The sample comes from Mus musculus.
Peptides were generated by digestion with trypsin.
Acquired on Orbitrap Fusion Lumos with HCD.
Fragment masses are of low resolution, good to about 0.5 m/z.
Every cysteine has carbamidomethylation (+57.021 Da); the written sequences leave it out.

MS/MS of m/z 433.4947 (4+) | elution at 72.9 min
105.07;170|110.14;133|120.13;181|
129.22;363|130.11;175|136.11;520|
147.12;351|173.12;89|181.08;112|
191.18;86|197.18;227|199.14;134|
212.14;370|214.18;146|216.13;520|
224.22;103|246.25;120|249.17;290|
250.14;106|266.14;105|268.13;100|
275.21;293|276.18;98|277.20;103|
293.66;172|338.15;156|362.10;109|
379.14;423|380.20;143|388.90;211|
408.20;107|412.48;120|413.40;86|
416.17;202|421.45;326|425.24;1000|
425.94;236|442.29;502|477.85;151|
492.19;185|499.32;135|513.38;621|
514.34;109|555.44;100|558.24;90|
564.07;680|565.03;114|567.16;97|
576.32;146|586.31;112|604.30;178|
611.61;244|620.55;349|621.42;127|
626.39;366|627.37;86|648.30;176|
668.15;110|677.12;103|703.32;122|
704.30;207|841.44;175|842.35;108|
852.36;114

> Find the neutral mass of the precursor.
It is 1729.950 Da, since (m/z − 1.00728) × 4 gives that value.

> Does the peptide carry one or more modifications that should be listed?
None to report.

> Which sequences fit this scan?
1. SQYLLTAIHKWDKK - 0.99

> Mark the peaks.
y9^2 (564.07) | y8^2 (513.38) | b2 (216.13) | immonium Y (136.11) | b3 (379.14) | y1 (147.12) | y10^2 (620.55) | y6^2 (421.45) | y2 (275.21) | y5 (704.30) | b4 (492.19) | y6 (841.44) | y7^2 (477.85) | y4 (576.32) | b3 M+1 (380.20) | immonium H (110.14) | b3-17 (362.10) | y6 M+1 (842.35) | y11^2 (677.12)

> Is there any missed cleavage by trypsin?
Yes, 2; the enzyme did not cut after K10 and K13.

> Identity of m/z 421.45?
m/z 421.45 is assigned as y6^2, that is, the last 6 residues (HKWDKK), charge 2+.

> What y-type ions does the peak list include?
y1, y2, y4, y5, y6, y7, y8, y9, y10 and y11.

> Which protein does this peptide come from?
Secreted frizzled-related protein 1 (Sfrp1, Q8C4U3), residues 277 to 290.